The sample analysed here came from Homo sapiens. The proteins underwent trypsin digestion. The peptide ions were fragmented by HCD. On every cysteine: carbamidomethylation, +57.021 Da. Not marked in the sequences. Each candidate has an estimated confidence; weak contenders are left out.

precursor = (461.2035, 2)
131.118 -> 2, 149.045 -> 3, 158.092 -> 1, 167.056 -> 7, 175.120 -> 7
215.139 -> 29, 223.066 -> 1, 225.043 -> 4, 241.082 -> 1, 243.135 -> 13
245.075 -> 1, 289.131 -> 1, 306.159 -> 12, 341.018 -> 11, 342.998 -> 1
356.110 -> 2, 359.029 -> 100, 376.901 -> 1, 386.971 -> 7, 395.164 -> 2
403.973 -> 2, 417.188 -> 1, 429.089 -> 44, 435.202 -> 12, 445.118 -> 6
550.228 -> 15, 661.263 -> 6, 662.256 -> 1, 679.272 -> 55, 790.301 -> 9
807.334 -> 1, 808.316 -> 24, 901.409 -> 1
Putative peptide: LQ[Deamidated]EDEMR
Confidence in the match: 99%
PTMs: deamidation on Q2 | Precursor mass error: +1.6 ppm | Cleavages seen: 6 of 6 | Taxon: Homo sapiens | Neutral mass: 920.392 Da
Peak identities: 158.092 is y1-NH3, 175.120 is y1, 215.139 is a2, 243.135 is b2, 245.075 is int ED, 289.131 is y2-NH3, 306.159 is y2, 417.188 is y3-H2O, 435.202 is y3, 550.228 is y4, 661.263 is y5-H2O, 679.272 is y5, 790.301 is y6-H2O, 808.316 is y6